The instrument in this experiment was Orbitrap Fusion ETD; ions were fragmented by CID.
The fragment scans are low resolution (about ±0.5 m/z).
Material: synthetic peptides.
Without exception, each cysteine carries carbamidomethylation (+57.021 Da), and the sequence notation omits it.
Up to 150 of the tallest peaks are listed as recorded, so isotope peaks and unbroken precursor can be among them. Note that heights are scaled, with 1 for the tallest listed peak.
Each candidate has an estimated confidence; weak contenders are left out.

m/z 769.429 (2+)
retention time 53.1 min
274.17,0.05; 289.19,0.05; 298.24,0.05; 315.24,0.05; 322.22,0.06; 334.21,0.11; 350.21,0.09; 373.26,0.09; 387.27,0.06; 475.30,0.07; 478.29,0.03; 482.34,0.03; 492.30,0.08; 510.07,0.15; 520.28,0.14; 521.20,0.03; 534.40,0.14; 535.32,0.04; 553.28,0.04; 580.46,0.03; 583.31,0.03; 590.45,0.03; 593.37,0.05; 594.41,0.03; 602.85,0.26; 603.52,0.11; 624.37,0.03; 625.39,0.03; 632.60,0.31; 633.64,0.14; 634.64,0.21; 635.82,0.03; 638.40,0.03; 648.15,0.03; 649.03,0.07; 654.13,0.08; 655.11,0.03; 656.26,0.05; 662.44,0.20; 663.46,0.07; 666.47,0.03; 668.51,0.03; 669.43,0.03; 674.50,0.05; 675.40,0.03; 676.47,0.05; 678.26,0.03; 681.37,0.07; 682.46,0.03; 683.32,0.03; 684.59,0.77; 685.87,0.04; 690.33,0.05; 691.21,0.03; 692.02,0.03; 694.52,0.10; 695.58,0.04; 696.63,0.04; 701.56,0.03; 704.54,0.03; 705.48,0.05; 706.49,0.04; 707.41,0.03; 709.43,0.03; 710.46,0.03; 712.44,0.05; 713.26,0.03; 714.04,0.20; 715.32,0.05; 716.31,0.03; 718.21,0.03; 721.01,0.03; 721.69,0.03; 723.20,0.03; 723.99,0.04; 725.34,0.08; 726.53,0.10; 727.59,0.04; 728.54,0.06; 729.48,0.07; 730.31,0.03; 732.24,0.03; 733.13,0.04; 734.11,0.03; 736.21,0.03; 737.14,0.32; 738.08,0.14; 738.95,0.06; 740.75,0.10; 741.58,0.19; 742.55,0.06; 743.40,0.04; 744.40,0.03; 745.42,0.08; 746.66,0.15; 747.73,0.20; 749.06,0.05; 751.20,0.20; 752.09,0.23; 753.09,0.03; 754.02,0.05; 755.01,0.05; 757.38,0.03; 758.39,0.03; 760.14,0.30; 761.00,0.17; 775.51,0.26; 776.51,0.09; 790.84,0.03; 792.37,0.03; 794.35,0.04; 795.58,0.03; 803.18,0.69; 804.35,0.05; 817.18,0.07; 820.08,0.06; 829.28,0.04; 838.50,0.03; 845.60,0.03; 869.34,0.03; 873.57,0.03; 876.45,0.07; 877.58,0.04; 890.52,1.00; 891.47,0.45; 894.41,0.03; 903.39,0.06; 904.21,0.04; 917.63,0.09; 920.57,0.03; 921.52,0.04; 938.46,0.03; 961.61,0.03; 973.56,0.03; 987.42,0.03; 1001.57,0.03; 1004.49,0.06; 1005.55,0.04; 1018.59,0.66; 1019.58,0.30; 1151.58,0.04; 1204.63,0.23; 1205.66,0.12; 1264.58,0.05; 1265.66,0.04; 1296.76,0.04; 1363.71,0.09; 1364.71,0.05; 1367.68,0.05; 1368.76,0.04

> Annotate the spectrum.
890.52 y7+, 684.59 y10++, 1018.59 y8+, 891.47 y7+ isotope, 760.14 precursor-H2O++, 1019.58 y8+ isotope, 602.85 y9++, 775.51 y6+, 1204.63 y9+, 662.44 y5+, 510.07 y8++, 534.40 y4+, 520.28 b4+, 1205.66 y9+ isotope, 334.21 b3+, 1363.71 b11+, 776.51 y6+ isotope, 745.42 b6-H2O+, 492.30 a4+, 876.45 b7+, 663.46 y5+ isotope, 1004.49 b8+, 387.27 y3+, 1364.71 b11+ isotope, 1367.68 y10+, 274.17 y2+, 535.32 y4+ isotope, 877.58 b7+ isotope, 1368.76 y10+ isotope, 1151.58 b9+, 1005.55 b8+ isotope, 521.20 b4+ isotope, 1001.57 y8-NH3+

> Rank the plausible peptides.
GIYWKDLQFLVR (prob. 99%)

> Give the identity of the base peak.
It is y7+ at m/z 890.52: the last 7 residues (DLQFLVR), charge 1+.

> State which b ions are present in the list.
b3, b4, b7, b8, b9 and b11.

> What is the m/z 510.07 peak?
It is y8++ at m/z 510.07: the last 8 residues (KDLQFLVR), charge 2+.